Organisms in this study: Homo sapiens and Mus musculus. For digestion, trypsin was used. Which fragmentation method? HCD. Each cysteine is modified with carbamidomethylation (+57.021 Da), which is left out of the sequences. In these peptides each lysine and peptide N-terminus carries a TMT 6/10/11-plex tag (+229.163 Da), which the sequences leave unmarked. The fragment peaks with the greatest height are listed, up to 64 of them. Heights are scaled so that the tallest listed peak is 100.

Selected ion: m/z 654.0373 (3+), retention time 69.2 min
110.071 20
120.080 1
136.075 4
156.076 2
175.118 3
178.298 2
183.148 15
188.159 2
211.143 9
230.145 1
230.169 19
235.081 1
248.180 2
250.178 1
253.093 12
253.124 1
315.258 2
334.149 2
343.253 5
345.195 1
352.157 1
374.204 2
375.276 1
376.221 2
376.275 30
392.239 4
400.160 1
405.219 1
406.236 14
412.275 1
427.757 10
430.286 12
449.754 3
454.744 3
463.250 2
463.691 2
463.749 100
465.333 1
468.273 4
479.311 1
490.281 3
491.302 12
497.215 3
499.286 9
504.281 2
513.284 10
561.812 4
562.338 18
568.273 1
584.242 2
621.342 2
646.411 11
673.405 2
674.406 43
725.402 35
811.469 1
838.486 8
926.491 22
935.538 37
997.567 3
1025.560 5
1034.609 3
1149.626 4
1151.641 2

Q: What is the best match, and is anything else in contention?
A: ISPFHDVPIYADK - very high

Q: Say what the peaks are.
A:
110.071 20 imm. H
120.080 1 imm. F
136.075 4 imm. Y
156.076 2 ?
175.118 3 ?
178.298 2 ?
183.148 15 int(PI-28)
188.159 2 ?
211.143 9 int(PI)
230.145 1 ?
230.169 19 tag ion
235.081 1 ?
248.180 2 ?
250.178 1 ?
253.093 12 int(HD)
253.124 1 ?
315.258 2 a1
334.149 2 ?
343.253 5 b1
345.195 1 ?
352.157 1 ?
374.204 2 int(PIY)
375.276 1 ?
376.221 2 ?
376.275 30 y1
392.239 4 ?
400.160 1 int(FHD)
405.219 1 ?
406.236 14 b5^2
412.275 1 b2-18
427.757 10 ?
430.286 12 b2
449.754 3 ?
454.744 3 b6-18^2
463.250 2 ?
463.691 2 ?
463.749 100 b6^2
465.333 1 ?
468.273 4 y6^2
479.311 1 ?
490.281 3 ?
491.302 12 y2
497.215 3 int(PFHD)
499.286 9 ?
504.281 2 b7-18^2
513.284 10 b7^2
561.812 4 b8^2
562.338 18 y3
568.273 1 ?
584.242 2 ?
621.342 2 ?
646.411 11 a4
673.405 2 ?
674.406 43 b4
725.402 35 y4
811.469 1 b5
838.486 8 y5
926.491 22 b6
935.538 37 y6
997.567 3 a7
1025.560 5 b7
1034.609 3 y7
1149.626 4 y8
1151.641 2 ?